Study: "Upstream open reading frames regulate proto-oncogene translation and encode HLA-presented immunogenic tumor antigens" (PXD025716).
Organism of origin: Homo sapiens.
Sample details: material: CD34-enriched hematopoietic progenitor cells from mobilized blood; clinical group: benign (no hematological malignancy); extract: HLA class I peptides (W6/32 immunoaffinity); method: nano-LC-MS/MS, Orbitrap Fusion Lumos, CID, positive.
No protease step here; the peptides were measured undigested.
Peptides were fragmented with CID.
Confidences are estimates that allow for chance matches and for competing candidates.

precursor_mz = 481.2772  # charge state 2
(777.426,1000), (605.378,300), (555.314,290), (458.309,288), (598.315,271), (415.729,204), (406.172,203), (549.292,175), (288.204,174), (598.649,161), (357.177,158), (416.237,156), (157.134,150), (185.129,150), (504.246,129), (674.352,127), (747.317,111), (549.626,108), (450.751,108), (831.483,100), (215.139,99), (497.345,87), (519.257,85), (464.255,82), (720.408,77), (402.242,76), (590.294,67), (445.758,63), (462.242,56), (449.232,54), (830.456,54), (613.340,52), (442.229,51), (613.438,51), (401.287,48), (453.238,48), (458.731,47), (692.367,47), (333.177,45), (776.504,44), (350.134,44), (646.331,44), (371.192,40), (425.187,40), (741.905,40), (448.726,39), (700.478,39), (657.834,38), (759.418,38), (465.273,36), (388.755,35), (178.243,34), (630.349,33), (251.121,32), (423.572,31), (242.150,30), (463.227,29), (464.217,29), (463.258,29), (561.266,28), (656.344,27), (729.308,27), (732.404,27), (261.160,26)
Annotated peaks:
m/z 288.204: y2 +RL
m/z 401.287: y3 +I
m/z 458.309: y4 +G
m/z 605.378: y5 +F
m/z 720.408: y6 +D
m/z 777.426: y7 +G
m/z 445.758: y8^2+ +L
m/z 185.129: b2 +AL
m/z 242.150: b3 +G
m/z 357.177: b4 +D
m/z 504.246: b5 +F
m/z 561.266: b6 +G
m/z 674.352: b7 +I
m/z 830.456: b8 +R
m/z 415.729: b8^2+
m/z 759.418: y7-H2O
m/z 656.344: b7-H2O
m/z 157.134: a2
Candidate: ALGDFGIRL
Confidence: confident, 99%
Other possibilities: -
Calculated mass: 960.5393 Da
Matched intensity: 48%
Protein: NACHT, LRR and PYD domains-containing protein 3 (NLRP3, Q96P20)
Residues: 809-817